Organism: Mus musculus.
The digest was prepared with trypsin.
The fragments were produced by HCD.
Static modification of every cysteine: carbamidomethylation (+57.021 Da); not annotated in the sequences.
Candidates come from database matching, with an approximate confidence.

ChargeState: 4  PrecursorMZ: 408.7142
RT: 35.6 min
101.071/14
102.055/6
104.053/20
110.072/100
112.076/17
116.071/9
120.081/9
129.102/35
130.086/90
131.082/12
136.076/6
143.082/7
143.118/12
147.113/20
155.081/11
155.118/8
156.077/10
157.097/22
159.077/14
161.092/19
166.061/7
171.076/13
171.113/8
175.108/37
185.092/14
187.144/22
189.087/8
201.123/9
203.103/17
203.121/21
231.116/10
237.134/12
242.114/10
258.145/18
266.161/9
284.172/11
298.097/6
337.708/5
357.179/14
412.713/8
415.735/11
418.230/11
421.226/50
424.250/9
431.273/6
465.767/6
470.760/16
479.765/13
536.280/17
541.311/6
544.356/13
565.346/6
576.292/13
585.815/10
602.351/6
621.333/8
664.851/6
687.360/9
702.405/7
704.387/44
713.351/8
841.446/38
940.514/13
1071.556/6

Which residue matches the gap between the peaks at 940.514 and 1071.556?
The distance between the peaks is 131.042, which fits the residue mass of methionine (M), 131.040.

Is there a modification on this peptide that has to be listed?
Nope.

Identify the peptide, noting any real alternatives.
TTTSAVMVHCLRQK
How sure: confident, 99%

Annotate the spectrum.
101.071 imm Q | 104.053 imm M | 110.072 imm H | 129.102 y(1)-H2O | 130.086 y(1)-NH3 | 131.082 int. SA-CO | 143.118 int. AV-CO | 147.113 y(1) | 159.077 int. SA | 161.092 int. TS-CO | 171.076 int. TS-H2O | 171.113 int. AV | 175.108 a(2) | 185.092 b(2)-H2O | 189.087 int. TS | 203.103 b(2) | 203.121 int. VM-CO | 231.116 int. VM | 237.134 int. VH | 258.145 y(2)-NH3 | 298.097 int. HC | 412.713 y(6)-NH3++ | 421.226 y(6)++ | 431.273 y(3) | 470.760 y(7)++ | 536.280 y(8)++ | 544.356 y(4) | 585.815 y(9)++ | 621.333 y(10)++ | 664.851 y(11)++ | 687.360 y(5)-NH3 | 704.387 y(5) | 841.446 y(6) | 940.514 y(7) | 1071.556 y(8)

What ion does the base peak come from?
m/z 110.072, ion imm H, the immonium ion of histidine.

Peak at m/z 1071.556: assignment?
m/z 1071.556 is y(8): the last 8 residues (MVHCLRQK), charge 1+.